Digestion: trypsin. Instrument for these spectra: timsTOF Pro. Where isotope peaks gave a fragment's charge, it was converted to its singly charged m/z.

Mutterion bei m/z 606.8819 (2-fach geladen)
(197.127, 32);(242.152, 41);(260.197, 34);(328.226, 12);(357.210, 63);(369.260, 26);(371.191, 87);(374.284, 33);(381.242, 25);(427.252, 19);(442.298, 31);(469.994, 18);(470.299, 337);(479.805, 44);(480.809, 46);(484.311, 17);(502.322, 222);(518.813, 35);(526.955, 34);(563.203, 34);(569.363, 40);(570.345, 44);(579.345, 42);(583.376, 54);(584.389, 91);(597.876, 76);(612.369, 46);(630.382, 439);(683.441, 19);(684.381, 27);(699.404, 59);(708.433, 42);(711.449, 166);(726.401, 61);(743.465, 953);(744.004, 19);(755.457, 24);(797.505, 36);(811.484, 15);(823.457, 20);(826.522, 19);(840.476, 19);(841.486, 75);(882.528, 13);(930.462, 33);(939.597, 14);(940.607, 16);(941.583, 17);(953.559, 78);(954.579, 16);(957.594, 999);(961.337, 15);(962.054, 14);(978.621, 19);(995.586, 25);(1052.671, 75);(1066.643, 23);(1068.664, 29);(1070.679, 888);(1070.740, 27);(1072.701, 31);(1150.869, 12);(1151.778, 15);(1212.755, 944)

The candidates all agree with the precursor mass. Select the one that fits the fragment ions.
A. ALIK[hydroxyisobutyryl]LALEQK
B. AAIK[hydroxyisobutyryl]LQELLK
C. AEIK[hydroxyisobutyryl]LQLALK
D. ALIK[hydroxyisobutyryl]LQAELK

Best fit: B
Matching the b and y ions to the spectrum gives 1 for A, 12 for B, 4 for C and 3 for D.

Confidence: 90%
Identified fragments: 260.197 = y2; 371.191 = internal LQE; 442.298 = a4; 470.299 = b4; 484.311 = y4-H2O; 502.322 = y4; 569.363 = internal IK[hydroxyisobutyryl]LQ; 583.376 = b5; 597.876 = p-H2O++; 612.369 = y5-H2O; 630.382 = y5; 683.441 = a6; 711.449 = b6; 743.465 = y6; 823.457 = b7-NH3; 840.476 = b7; 939.597 = y7-H2O; 940.607 = y7-H2O M+1; 953.559 = b8; 957.594 = y7; 1052.671 = y8-H2O; 1066.643 = b9; 1070.679 = y8; 1212.755 = p